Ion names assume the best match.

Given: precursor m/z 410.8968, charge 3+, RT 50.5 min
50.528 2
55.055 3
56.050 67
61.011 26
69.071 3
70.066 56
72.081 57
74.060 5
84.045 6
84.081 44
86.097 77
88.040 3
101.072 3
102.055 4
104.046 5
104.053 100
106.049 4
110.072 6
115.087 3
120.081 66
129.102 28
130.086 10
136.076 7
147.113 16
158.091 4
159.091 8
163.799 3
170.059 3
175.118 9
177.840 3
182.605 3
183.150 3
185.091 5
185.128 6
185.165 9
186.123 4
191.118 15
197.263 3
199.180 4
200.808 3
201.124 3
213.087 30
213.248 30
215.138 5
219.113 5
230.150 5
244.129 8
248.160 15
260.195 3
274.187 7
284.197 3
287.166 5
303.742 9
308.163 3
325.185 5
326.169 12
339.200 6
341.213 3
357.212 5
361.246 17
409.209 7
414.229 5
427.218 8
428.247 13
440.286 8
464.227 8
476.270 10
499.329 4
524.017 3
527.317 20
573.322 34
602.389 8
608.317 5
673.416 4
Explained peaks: {"imm(M)": 104.053, "imm(L/I)": 86.097, "imm(V)": 72.081, "imm(P)": 70.066, "imm(K-NH3)": 84.081, "y5": 573.322, "internal PD": 213.087, "y1-H2O": 129.102, "b5": 527.317, "y3": 361.246, "y1": 147.113, "y2": 248.160, "b4": 428.247, "internal PDL": 326.169, "y1-NH3": 130.086, "y4": 476.270, "internal PDLT": 427.218, "b2": 244.129, "internal IA": 185.128, "b3-H2O": 339.200, "internal PD-CO": 185.091, "y2-H2O": 230.150, "internal LT": 215.138, "b3": 357.212, "y5++": 287.166, "y1++": 74.060, "a1": 88.040, "internal IAV": 284.197}
Peptide candidates:
  DKIAVMPDLTK 99%
Modified residues: none | Chemical formula: C54H95N13O17S | Theoretical neutral mass: 1229.6690 Da | Mass error: -0.3 ppm | Bonds covered: 9 of 10 | Organism: Fructobacillus tropaeoli

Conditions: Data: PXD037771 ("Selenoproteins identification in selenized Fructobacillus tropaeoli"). Source species: Fructobacillus tropaeoli. Sample conditions: strain: CRL 2034; material: cell-free extract; medium: MRSf; time: 24 h growth; extract: size-exclusion chromatography selenium peak fraction, trypsin digest. The digesting enzyme was trypsin. Fragmentation by HCD; spectra measured on Q Exactive HF.